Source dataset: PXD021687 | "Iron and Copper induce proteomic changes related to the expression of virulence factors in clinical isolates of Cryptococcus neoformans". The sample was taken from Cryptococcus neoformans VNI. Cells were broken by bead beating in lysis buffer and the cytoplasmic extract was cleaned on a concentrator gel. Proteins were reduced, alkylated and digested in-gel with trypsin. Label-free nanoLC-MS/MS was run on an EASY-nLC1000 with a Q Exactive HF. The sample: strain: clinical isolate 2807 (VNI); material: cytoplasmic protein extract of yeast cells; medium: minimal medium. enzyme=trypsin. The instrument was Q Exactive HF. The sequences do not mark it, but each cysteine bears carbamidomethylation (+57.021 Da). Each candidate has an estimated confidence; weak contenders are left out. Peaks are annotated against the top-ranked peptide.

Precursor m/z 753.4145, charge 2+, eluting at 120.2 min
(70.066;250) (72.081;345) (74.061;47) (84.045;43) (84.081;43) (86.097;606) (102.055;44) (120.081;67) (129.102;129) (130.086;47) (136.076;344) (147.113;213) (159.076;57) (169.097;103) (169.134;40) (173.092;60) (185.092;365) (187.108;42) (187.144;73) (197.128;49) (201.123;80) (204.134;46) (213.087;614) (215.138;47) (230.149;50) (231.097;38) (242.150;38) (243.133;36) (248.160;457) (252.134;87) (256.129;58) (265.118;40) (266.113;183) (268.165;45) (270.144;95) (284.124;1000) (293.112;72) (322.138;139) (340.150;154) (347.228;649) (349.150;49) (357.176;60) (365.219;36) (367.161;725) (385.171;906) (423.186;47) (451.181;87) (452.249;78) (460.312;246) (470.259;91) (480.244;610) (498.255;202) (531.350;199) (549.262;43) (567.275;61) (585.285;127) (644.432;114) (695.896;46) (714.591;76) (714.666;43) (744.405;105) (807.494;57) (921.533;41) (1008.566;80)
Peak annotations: immonium P at 70.066; immonium V at 72.081; immonium T at 74.061; immonium K-NH3 at 84.081; immonium L/I at 86.097; y1-H2O at 129.102; y1-NH3 at 130.086; immonium Y at 136.076; y1 at 147.113; int(PA) at 169.097; int(AT) at 173.092; a2 at 185.092; int(TL-CO) at 187.144; int(TL-H2O) at 197.128; int(LS) at 201.123; b2 at 213.087; int(TL) at 215.138; y2-H2O at 230.149; y2 at 248.160; int(PAT-H2O) at 252.134; a3 at 256.129; b3-H2O at 266.113; int(PAT) at 270.144; b3 at 284.124; y3 at 347.228; a4 at 357.176; b4-H2O at 367.161; b4 at 385.171; y4 at 460.312; a5 at 470.259; b5-H2O at 480.244; b5 at 498.255; y5 at 531.350; b6-H2O at 567.275; b6 at 585.285; y6 at 644.432; y13²⁺ at 695.896; precursor-H2O²⁺ at 744.405; y7 at 807.494; y8 at 921.533; y9 at 1008.566
Suggested sequence: DPATLSNYLAIVTK
P(correct): 99%
Lower-ranked matches: none found
PTMs: none
Molecular formula: C68H112N16O22
Mass error: +0.5 ppm
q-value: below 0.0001
From protein: Leukotriene A-4 hydrolase/aminopeptidase (CNAG_02076, J9VNA2)
Protein's organism: Cryptococcus neoformans
Precursor neutral mass: 1504.814 Da
Order taken from the database: none